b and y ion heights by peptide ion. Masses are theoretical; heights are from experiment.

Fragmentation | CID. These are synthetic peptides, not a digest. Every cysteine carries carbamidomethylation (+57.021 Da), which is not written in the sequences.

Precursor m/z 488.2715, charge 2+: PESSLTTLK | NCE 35
(147.11, 15) <y1>
(227.10, 255) <b2>
(260.20, 15) <y2>
(288.19, 1) <y5++>
(314.13, 52) <b3>
(331.71, 1) <y6++>
(361.24, 26) <y3>
(375.22, 1) <y7++>
(401.17, 12) <b4>
(439.75, 5) <y8++>
(462.29, 60) <y4>
(514.25, 13) <b5>
(575.38, 38) <y5>
(615.30, 10) <b6>
(662.41, 94) <y6>
(716.35, 12) <b7>
(749.44, 999) <y7>
(829.43, 11) <b8>
(878.48, 197) <y8>

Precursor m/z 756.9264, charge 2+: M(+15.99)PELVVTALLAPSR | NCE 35
(245.10, 73) <b2>
(262.15, 13) <y2>
(359.20, 552) <y3>
(364.23, 56) <y7++>
(374.14, 67) <b3>
(414.75, 7) <y8++>
(430.24, 999) <y4>
(464.28, 3) <y9++>
(487.22, 192) <b4>
(543.32, 369) <y5>
(570.36, 44) <y11++>
(586.29, 326) <b5>
(634.88, 43) <y12++>
(656.41, 292) <y6>
(683.41, 67) <y13++>
(685.36, 242) <b6>
(727.45, 226) <y7>
(786.41, 95) <b7>
(828.49, 526) <y8>
(857.44, 171) <b8>
(927.56, 511) <y9>
(970.53, 282) <b9>
(1026.63, 377) <y10>
(1083.61, 731) <b10>
(1139.71, 155) <y11>
(1154.65, 584) <b11>
(1251.70, 51) <b12>
(1268.76, 84) <y12>
(1338.73, 29) <b13>
(1365.81, 11) <y13>

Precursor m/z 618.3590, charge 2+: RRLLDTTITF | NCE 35
(267.13, 193) <y2>
(313.21, 36) <b2>
(327.71, 999) <b5++>
(378.23, 47) <b6++>
(380.22, 44) <y3>
(426.29, 19) <b3>
(428.75, 197) <b7++>
(481.27, 6) <y4>
(485.30, 383) <b8++>
(535.82, 503) <b9++>
(539.38, 85) <b4>
(540.31, 115) <y9++>
(582.31, 141) <y5>
(654.40, 660) <b5>
(697.34, 10) <y6>
(755.45, 4) <b6>
(810.42, 3) <y7>
(856.50, 7) <b7>
(923.51, 7) <y8>
(969.58, 38) <b8>
(1070.63, 25) <b9>
(1079.61, 15) <y9>

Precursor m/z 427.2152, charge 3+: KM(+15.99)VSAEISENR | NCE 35
(145.08, 1) <y2++>
(175.12, 25) <y1>
(188.11, 1) <b3++>
(209.61, 7) <y3++>
(253.12, 262) <y4++>
(267.14, 7) <b5++>
(276.14, 10) <b2>
(289.16, 135) <y2>
(309.66, 673) <y5++>
(331.66, 162) <b6++>
(374.19, 235) <y6++>
(375.21, 59) <b3>
(388.20, 554) <b7++>
(418.20, 393) <y3>
(431.72, 40) <b8++>
(453.22, 17) <y8++>
(462.24, 35) <b4>
(496.24, 70) <b9++>
(505.24, 999) <y4>
(533.28, 125) <b5>
(553.26, 19) <b10++>
(576.27, 46) <y10++>
(618.32, 154) <y5>
(662.32, 681) <b6>
(747.36, 3) <y6>
(775.40, 141) <b7>
(862.43, 4) <b8>
(905.43, 1) <y8>
(991.48, 1) <b9>

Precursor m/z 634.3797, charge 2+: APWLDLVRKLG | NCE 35
(189.12, 5) <y2>
(286.70, 1) <y5++>
(317.22, 41) <y3>
(343.24, 2) <y6++>
(355.18, 128) <b3>
(400.75, 8) <y7++>
(457.30, 21) <y8++>
(468.26, 86) <b4>
(473.32, 144) <y4>
(476.27, 29) <b8++>
(540.32, 306) <b9++>
(550.33, 455) <y9++>
(572.39, 144) <y5>
(583.29, 401) <b5>
(596.86, 999) <b10++>
(598.86, 509) <y10++>
(685.47, 267) <y6>
(696.37, 51) <b6>
(795.44, 50) <b7>
(800.50, 438) <y7>
(913.58, 279) <y8>
(951.54, 113) <b8>
(1079.64, 67) <b9>
(1099.66, 139) <y9>
(1196.71, 2) <y10>

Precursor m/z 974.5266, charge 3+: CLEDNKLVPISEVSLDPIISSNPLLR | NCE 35
(274.12, 4) <b2>
(288.20, 8) <y2>
(350.21, 14) <y6++>
(401.29, 20) <y3>
(403.16, 33) <b3>
(437.21, 21) <b7++>
(450.27, 11) <y8++>
(498.34, 293) <y4>
(518.19, 37) <b4>
(535.27, 48) <b9++>
(555.34, 223) <y10++>
(612.38, 247) <y5>
(632.23, 61) <b5>
(635.33, 53) <b11++>
(669.39, 72) <y12++>
(699.41, 326) <y6>
(749.38, 181) <b13++>
(760.33, 80) <b6>
(762.44, 69) <y14++>
(786.45, 570) <y7>
(792.90, 99) <b14++>
(849.44, 259) <b15++>
(870.48, 165) <y16++>
(873.41, 241) <b7>
(899.53, 344) <y8>
(906.96, 398) <b16++>
(927.02, 157) <y17++>
(955.48, 999) <b17++>
(972.48, 2) <b8>
(975.55, 1) <y18++>
(1012.02, 155) <b18++>
(1012.61, 155) <y9>
(1025.08, 89) <y19++>
(1068.57, 427) <b19++>
(1069.53, 178) <b9>
(1081.63, 64) <y20++>
(1109.67, 920) <y10>
(1112.08, 233) <b20++>
(1145.67, 79) <y21++>
(1155.60, 215) <b21++>
(1182.62, 178) <b10>
(1202.69, 108) <y22++>
(1212.62, 314) <b22++>
(1224.69, 528) <y11>
(1269.65, 78) <b11>
(1317.69, 99) <b24++>
(1337.78, 112) <y12>
(1374.23, 90) <b25++>
(1398.69, 46) <b12>
(1424.81, 164) <y13>
(1497.76, 87) <b13>
(1523.88, 20) <y14>
(1584.79, 48) <b14>
(1652.92, 29) <y15>
(1697.88, 51) <b15>
(1739.95, 11) <y16>
(1812.90, 109) <b16>
(1853.04, 4) <y17>
(1909.96, 1) <b17>

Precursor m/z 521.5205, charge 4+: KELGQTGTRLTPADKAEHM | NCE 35
(150.06, 15) <y1>
(186.12, 12) <b3++>
(205.77, 1) <y5+++>
(244.10, 18) <y4++>
(244.11, 18) <y6+++>
(258.14, 18) <b2>
(267.79, 4) <y7+++>
(278.66, 7) <b5++>
(287.12, 53) <y2>
(300.14, 18) <y8+++>
(308.15, 83) <y5++>
(329.18, 7) <b6++>
(333.82, 1) <y9+++>
(357.69, 15) <b7++>
(365.66, 32) <y6++>
(371.23, 24) <b3>
(371.52, 24) <y10+++>
(395.89, 7) <b11+++>
(401.18, 5) <y7++>
(408.22, 6) <b8++>
(416.16, 28) <y3>
(423.55, 15) <y11+++>
(428.24, 19) <b12+++>
(428.25, 19) <b4>
(449.71, 151) <y8++>
(451.92, 25) <b13+++>
(457.23, 32) <y12+++>
(476.24, 21) <y13+++>
(486.27, 29) <b9++>
(487.20, 201) <y4>
(490.26, 20) <b14+++>
(500.23, 151) <y9++>
(509.92, 203) <y14+++>
(542.81, 14) <b10++>
(552.61, 38) <y15+++>
(556.31, 28) <b5>
(556.64, 28) <b16+++>
(556.77, 28) <y10++>
(571.62, 183) <y16+++>
(593.33, 246) <b11++>
(609.31, 573) <y17+++>
(615.29, 54) <y5>
(634.82, 65) <y11++>
(641.86, 22) <b12++>
(645.34, 999) <b18+++>
(652.33, 758) <y18+++>
(657.36, 9) <b6>
(677.38, 112) <b13++>
(685.35, 38) <y12++>
(713.86, 84) <y13++>
(714.38, 57) <b7>
(730.32, 75) <y6>
(734.89, 318) <b14++>
(764.38, 181) <y14++>
(798.94, 14) <b15++>
(801.36, 26) <y7>
(815.43, 14) <b8>
(828.41, 30) <y15++>
(834.46, 7) <b16++>
(856.92, 235) <y16++>
(898.41, 158) <y8>
(913.46, 15) <y17++>
(967.51, 1) <b18++>
(999.46, 8) <y9>
(1112.54, 3) <y10>
(1185.66, 4) <b11>
(1426.71, 1) <y13>